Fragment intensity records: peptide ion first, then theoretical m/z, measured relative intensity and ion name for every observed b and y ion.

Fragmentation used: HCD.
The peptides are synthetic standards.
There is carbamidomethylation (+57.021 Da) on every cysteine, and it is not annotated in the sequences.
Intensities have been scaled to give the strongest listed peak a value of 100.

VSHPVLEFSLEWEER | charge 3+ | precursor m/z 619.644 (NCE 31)
```text
175.12|16 "y1"
304.16|27 "y2"
310.15|4 "y4²⁺"
317.19|2 "b6²⁺"
324.17|15 "b3"
381.71|4 "b7²⁺"
421.22|3 "b4"
431.21|2 "y6²⁺"
433.20|26 "y3"
455.25|1 "b8²⁺"
498.76|3 "b9²⁺"
520.29|13 "b5"
555.30|2 "b10²⁺"
619.28|100 "y4"
619.82|3 "b11²⁺"
633.37|17 "b6"
748.33|75 "y5"
762.41|37 "b7"
861.41|28 "y6"
909.48|13 "b8"
948.44|23 "y7"
996.51|17 "b9"
1095.51|5 "y8"
1109.60|1 "b10"
1224.55|1 "y9"
1238.64|3 "b11"
```

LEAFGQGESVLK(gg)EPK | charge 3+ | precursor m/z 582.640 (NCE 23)
```text
147.11|1 "y1"
243.13|36 "b2"
244.17|8 "y2"
314.17|8 "b3"
364.72|5 "y5²⁺"
373.21|5 "y3"
414.25|3 "y6²⁺"
457.77|3 "y7²⁺"
461.24|3 "b4"
550.80|3 "y9²⁺"
614.83|1 "y10²⁺"
615.35|15 "y4"
643.34|17 "y11²⁺"
646.32|2 "b6"
703.34|2 "b7"
716.88|22 "y12²⁺"
728.43|20 "y5"
751.88|2 "b13²⁺"
752.39|100 "y13²⁺"
816.92|21 "y14²⁺"
827.50|4 "y6"
832.38|2 "b8"
914.53|10 "y7"
919.42|3 "b9"
1018.48|4 "b10"
1043.57|1 "y8"
1100.59|5 "y9"
1131.57|3 "b11"
1285.67|1 "y11"
```

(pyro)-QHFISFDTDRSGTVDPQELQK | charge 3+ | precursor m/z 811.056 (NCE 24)
```text
147.11|5 "y1"
249.10|47 "b2"
275.17|6 "y2"
371.71|2 "y6²⁺"
388.26|5 "y3"
396.17|59 "b3"
509.25|26 "b4"
596.28|11 "b5"
615.78|2 "b10²⁺"
659.30|2 "b11²⁺"
679.36|7 "y12²⁺"
687.81|2 "b12²⁺"
736.87|2 "y13²⁺"
738.33|6 "b13²⁺"
742.41|42 "y6"
787.39|14 "y14²⁺"
844.91|13 "y15²⁺"
845.38|32 "b15²⁺"
857.44|8 "y7"
918.44|25 "y16²⁺"
956.50|3 "y8"
957.93|2 "b17²⁺"
961.96|100 "y17²⁺"
1018.50|40 "y18²⁺"
1022.46|4 "b18²⁺"
1057.55|2 "y9"
1092.03|33 "y19²⁺"
1143.03|2 "b20²⁺"
1689.75|2 "b15"
```

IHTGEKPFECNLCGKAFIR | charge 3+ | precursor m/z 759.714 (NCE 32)
```text
175.12|23 "y1"
251.15|100 "b2"
288.20|8 "y2"
352.20|11 "b3"
426.23|10 "y7²⁺"
435.27|12 "y3"
506.31|11 "y4"
538.26|7 "b5"
657.30|6 "b11²⁺"
691.42|29 "y6"
806.39|43 "y13²⁺"
851.46|53 "y7"
870.44|19 "y14²⁺"
934.96|6 "y15²⁺"
963.47|21 "y16²⁺"
964.54|21 "y8"
1014.00|49 "y17²⁺"
1078.58|9 "y9"
1238.61|20 "y10"
1367.66|14 "y11"
1611.78|29 "y13"
```

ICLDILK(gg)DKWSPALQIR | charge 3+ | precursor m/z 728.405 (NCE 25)
```text
175.12|1 "y1"
274.12|23 "b2"
349.22|4 "y6²⁺"
387.21|4 "b3"
392.74|1 "y7²⁺"
502.23|5 "b4"
549.82|2 "y9²⁺"
607.33|6 "b9²⁺"
615.32|4 "b5"
697.44|15 "y6"
700.37|6 "b10²⁺"
728.40|100 "b6"
743.89|6 "b11²⁺"
784.47|9 "y7"
784.95|12 "y12²⁺"
841.49|9 "y13²⁺"
899.00|25 "y14²⁺"
955.55|55 "y15²⁺"
970.54|8 "b7"
1035.56|19 "y16²⁺"
1085.57|1 "b8"
1213.66|3 "b9"
```

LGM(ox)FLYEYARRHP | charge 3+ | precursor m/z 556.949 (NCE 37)
```text
116.07|34 "y1"
171.11|34 "b2"
253.13|11 "y2"
318.15|18 "b3"
400.22|21 "y6²⁺"
409.23|4 "y3"
464.74|9 "y7²⁺"
546.27|61 "y8²⁺"
602.81|54 "y9²⁺"
676.35|100 "y10²⁺"
749.87|11 "y11²⁺"
778.38|39 "y12²⁺"
```

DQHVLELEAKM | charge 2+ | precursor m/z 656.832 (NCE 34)
```text
150.06|7 "y1"
244.09|7 "b2"
278.15|45 "y2"
349.19|29 "y3"
381.15|100 "b3"
418.22|2 "b7²⁺"
478.23|8 "y4"
480.22|60 "b4"
482.74|2 "b8²⁺"
535.29|26 "y9²⁺"
582.31|1 "b10²⁺"
591.32|18 "y5"
593.30|24 "b5"
599.32|2 "y10²⁺"
720.36|8 "y6"
722.35|43 "b6"
833.44|26 "y7"
835.43|23 "b7"
932.51|16 "y8"
964.47|26 "b8"
1035.51|13 "b9"
1069.57|9 "y9"
```

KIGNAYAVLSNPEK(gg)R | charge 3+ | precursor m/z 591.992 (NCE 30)
```text
175.12|7 "y1"
322.18|52 "y4²⁺"
324.18|3 "b6²⁺"
359.70|10 "b7²⁺"
379.20|6 "y5²⁺"
409.23|5 "b8²⁺"
417.26|11 "y2"
479.26|3 "y7²⁺"
484.29|6 "b5"
546.30|8 "y3"
643.35|100 "y4"
647.35|12 "b6"
718.39|54 "b7"
757.40|27 "y5"
800.43|8 "b14²⁺"
817.46|69 "b8"
844.43|54 "y6"
930.54|15 "b9"
957.51|21 "y7"
1017.57|7 "b10"
1056.58|3 "y8"
1131.62|4 "b11"
```

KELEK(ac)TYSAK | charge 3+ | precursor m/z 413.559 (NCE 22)
```text
147.11|17 "y1"
218.15|9 "y2"
234.63|10 "y4²⁺"
258.14|3 "b2"
285.15|14 "y5²⁺"
305.18|44 "y3"
335.69|31 "b5²⁺"
370.20|14 "y6²⁺"
371.23|16 "b3"
386.22|15 "b6²⁺"
468.25|85 "y4"
500.27|21 "b4"
546.78|3 "b9²⁺"
569.29|100 "y5"
670.38|25 "b5"
739.40|7 "y6"
771.42|11 "b6"
```

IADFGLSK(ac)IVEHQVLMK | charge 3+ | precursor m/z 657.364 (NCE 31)
```text
147.11|21 "y1"
185.13|40 "b2"
278.15|15 "y2"
300.16|54 "b3"
391.24|17 "y3"
618.36|18 "y5"
677.38|55 "y11²⁺"
733.92|16 "y12²⁺"
762.43|90 "y13²⁺"
835.97|52 "y14²⁺"
884.47|48 "y7"
893.48|100 "y15²⁺"
929.00|100 "y16²⁺"
983.53|64 "y8"
1096.62|46 "y9"
1353.76|15 "y11"
```

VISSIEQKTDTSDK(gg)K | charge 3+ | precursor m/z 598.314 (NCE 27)
```text
213.16|11 "b2"
300.19|1 "b3"
389.25|6 "y2"
582.80|1 "y9²⁺"
591.31|1 "y4"
647.32|5 "y10²⁺"
692.36|3 "y5"
703.86|5 "y11²⁺"
747.38|8 "y12²⁺"
790.89|100 "y13²⁺"
807.38|2 "y6"
847.43|9 "y14²⁺"
908.43|4 "y7"
1036.53|2 "y8"
1164.59|1 "y9"
```

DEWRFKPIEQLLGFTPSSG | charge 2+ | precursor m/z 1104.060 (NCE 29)
```text
163.07|1 "y2"
245.08|2 "b2"
250.10|5 "y3"
347.16|100 "y4"
448.20|35 "y5"
587.26|9 "b4"
595.27|2 "y6"
652.29|8 "y7"
665.33|3 "b10²⁺"
721.88|10 "b11²⁺"
734.33|8 "b5"
765.38|11 "y8"
778.42|11 "b12²⁺"
806.93|8 "b13²⁺"
862.42|43 "b6"
878.46|4 "y9"
880.46|20 "b14²⁺"
930.99|44 "b15²⁺"
979.51|3 "b16²⁺"
982.03|10 "y17²⁺"
1006.52|3 "y10"
1023.03|5 "b17²⁺"
1046.55|7 "y18²⁺"
1066.54|7 "b18²⁺"
1072.56|8 "b8"
1135.56|1 "y11"
1201.60|7 "b9"
1329.66|4 "b10"
1345.70|5 "y13"
1442.74|5 "b11"
1555.83|2 "b12"
```

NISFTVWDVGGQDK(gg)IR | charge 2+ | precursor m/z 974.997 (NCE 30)
```text
175.12|8 "y1"
228.13|31 "b2"
288.20|2 "y2"
315.17|9 "b3"
462.23|2 "b4"
530.34|11 "y3"
563.28|9 "b5"
644.33|19 "y10²⁺"
645.37|9 "y4"
662.35|7 "b6"
744.38|2 "y12²⁺"
773.43|4 "y5"
817.92|3 "y13²⁺"
830.45|18 "y6"
848.43|3 "b7"
861.43|4 "y14²⁺"
887.47|73 "y7"
963.46|4 "b8"
986.54|47 "y8"
1101.56|63 "y9"
1287.64|100 "y10"
1386.71|26 "y11"
1487.76|20 "y12"
1634.83|6 "y13"
1721.86|9 "y14"
```